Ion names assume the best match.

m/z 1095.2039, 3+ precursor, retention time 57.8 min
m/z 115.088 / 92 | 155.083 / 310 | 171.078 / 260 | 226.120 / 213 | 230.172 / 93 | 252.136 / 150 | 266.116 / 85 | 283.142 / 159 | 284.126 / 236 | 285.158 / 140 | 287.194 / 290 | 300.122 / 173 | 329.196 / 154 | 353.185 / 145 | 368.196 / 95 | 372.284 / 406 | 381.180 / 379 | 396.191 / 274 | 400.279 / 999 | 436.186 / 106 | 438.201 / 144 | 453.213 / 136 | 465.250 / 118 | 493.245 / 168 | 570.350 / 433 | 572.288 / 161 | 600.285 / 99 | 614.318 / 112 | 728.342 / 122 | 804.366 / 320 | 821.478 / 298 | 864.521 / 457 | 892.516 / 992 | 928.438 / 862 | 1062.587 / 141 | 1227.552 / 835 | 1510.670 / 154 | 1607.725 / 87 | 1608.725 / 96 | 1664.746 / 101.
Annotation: 329.20 is y3, 614.32 is y6, 928.44 is y10, 1227.55 is y13, 1510.67 is y16, 1607.73 is y17, 804.37 is y17++, 1664.75 is y18, 287.19 is b1, 400.28 is b2, 570.35 is b4, 821.48 is b7, 892.52 is b8, 1062.59 is b10, 372.28 is a2, 864.52 is a8, 155.08 is int GP, 171.08 is int P[Oxidation]G, 226.12 is int PQ, 252.14 is int GPP, 266.12 is int PGE-H2O, 283.14 is int GPQ, 284.13 is int PGE, 300.12 is int GEP[Oxidation], 381.18 is int PPGE, 396.19 is int P[Oxidation]GPQ, 453.21 is int P[Oxidation]GPQG, 493.25 is int P[Oxidation]GPPGA, 600.29 is int P[Oxidation]GPQGF, 230.17 is whole tag, 1608.73 is y17 isotope
Best hit: [TMT6plex]-GLP[Oxidation]GPPGAP[Oxidation]GPQGFQGPPGEP[Oxidation]GEP[Oxidation]GGSGPMGPR
Probability: 0.35
Alternatives: other - 0.65
Neutral mass: 3282.590 Da

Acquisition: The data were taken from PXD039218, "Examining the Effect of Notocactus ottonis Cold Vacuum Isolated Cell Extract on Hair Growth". Conditions of this sample: organism: Mus musculus; material: skin; treatment: vehicle (propylene glycol, ethanol, water); time: 1 week; fraction: 4. The proteins had been digested by trypsin. Instrument: Q Exactive (fragmentation by HCD).